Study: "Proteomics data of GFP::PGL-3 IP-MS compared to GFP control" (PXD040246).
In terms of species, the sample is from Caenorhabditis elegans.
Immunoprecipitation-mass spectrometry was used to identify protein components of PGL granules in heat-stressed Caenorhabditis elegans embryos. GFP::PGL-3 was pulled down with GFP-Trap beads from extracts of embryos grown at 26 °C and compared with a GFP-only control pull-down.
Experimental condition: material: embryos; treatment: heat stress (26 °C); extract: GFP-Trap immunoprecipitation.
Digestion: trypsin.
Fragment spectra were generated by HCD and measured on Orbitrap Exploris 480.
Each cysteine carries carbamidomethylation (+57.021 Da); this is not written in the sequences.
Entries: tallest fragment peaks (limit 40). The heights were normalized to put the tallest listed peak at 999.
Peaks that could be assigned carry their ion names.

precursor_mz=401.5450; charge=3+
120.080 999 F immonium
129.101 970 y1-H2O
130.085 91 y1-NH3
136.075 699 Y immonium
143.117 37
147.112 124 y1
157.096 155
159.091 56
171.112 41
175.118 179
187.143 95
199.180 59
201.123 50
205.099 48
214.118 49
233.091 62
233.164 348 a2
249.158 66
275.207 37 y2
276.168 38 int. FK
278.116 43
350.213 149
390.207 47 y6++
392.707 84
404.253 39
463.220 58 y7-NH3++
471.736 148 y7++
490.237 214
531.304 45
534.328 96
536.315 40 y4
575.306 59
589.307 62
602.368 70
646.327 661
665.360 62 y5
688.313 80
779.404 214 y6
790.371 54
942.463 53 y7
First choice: FIYNENFKK [very strong]
Formula: C58H83N13O15
Theoretical neutral mass: 1201.6132 Da
Error: +0.0 ppm
Share of listed intensity explained: 61%
From protein: Nuclear exosome regulator NRDE2 (nrde-2, G5EG51)
Location: 1069-1077
Order not fixed by the main ion series: F1-I2, N6-F7